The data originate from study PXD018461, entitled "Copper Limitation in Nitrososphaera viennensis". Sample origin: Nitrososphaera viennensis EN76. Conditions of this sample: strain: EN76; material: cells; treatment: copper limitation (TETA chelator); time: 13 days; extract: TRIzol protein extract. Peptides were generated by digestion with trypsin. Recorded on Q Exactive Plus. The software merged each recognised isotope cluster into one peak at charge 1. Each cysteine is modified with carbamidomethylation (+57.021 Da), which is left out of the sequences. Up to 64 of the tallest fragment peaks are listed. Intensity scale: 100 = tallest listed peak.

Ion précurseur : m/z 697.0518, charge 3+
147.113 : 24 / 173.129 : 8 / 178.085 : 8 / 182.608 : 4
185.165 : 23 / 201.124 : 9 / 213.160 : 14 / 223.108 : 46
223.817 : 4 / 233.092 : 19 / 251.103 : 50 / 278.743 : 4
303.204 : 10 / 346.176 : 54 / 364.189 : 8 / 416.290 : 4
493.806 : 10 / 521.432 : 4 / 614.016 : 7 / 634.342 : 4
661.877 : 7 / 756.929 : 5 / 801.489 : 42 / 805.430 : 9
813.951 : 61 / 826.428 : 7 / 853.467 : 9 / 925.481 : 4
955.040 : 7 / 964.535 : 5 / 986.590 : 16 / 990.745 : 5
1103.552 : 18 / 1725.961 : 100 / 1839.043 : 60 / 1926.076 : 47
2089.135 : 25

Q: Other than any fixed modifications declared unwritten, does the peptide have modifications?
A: Modifications to report: none.

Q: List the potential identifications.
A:
1. YSLVNARPSDGKGTLNIGVK, high

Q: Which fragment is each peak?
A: 147.113 y1 | 173.129 int. SL-CO | 185.165 int. LV-CO | 201.124 int. SL | 213.160 int. LV | 223.108 a2 | 233.092 b2-H2O | 251.103 b2 | 303.204 y3 | 346.176 b3-H2O | 364.189 b3 | 416.290 y4 | 493.806 y10^2 | 756.929 y15^2 | 801.489 y8 | 805.430 y16-NH3^2 | 813.951 y16^2 | 955.040 y19-NH3^2 | 986.590 y10 | 1103.552 b10 | 1725.961 y17 | 1839.043 y18 | 1926.076 y19 | 2089.135 parent

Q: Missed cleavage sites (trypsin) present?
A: After K12; 1 in total.

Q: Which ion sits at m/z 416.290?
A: The m/z 416.290 peak is y4, meaning the last 4 residues (IGVK), charge 1+.